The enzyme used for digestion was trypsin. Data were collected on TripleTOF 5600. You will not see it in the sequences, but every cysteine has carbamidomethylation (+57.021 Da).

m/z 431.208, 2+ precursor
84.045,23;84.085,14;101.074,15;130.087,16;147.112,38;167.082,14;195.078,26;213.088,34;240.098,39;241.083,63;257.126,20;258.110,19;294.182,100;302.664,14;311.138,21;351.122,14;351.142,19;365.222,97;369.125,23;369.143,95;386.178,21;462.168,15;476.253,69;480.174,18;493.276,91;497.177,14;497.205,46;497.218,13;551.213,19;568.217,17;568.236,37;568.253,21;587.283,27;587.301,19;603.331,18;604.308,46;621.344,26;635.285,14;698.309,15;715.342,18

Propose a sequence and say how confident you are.
[Gln->pyro-Glu]-QEQQAFK, confident

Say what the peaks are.
m/z 147.112: y1
m/z 294.182: y2
m/z 365.222: y3
m/z 493.276: y4
m/z 621.344: y5
m/z 241.083: b2
m/z 369.143: b3
m/z 497.205: b4
m/z 568.236: b5
m/z 130.087: y1-17
m/z 476.253: y4-17
m/z 604.308: y5-17
m/z 302.664: y5-17^2
m/z 480.174: b4-17
m/z 551.213: b5-17
m/z 84.045: a1
m/z 213.088: a2
m/z 240.098: int EQ-18
m/z 257.126: int QQ
m/z 258.110: int EQ

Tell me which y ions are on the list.
y1, y2, y3, y4 and y5.

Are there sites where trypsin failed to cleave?
Zero missed sites.